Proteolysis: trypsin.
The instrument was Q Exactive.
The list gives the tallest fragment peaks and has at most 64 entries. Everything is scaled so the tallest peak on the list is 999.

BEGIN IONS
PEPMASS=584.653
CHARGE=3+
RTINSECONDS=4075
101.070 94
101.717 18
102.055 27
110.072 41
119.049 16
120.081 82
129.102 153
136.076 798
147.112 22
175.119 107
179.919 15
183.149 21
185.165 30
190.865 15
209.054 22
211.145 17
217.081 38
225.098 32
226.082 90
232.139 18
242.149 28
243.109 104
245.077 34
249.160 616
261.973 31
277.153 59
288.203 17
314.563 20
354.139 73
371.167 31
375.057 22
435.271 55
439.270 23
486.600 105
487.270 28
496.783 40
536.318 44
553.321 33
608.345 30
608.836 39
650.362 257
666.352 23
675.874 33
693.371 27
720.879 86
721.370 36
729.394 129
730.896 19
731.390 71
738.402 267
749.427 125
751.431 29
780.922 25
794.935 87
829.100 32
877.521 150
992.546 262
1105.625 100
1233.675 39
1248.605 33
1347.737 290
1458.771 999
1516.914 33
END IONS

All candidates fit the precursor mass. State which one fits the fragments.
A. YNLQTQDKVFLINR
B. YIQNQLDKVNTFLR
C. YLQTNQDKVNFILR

Answer: B
b and y ions matched: 3 for A, 17 for B and 6 for C.

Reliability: almost certain
Ions assigned:
175.119,y1
288.203,y2
435.271,y3
536.318,y4
650.362,y5
749.427,y6
877.521,y7
439.270,y7++
992.546,y8
496.783,y8++
1105.625,y9
553.321,y9++
1233.675,y10
1347.737,y11
738.402,y12++
794.935,y13++
277.153,b2
608.345,y10-H2O++
608.836,y10-NH3++
1458.771,y12-NH3
729.394,y12-H2O++
780.922,b13-NH3++
249.160,a2
242.149,internal-IQ
243.109,internal-QN
371.167,internal-QNQ
101.070,immonium Q
120.081,immonium F
136.076,immonium Y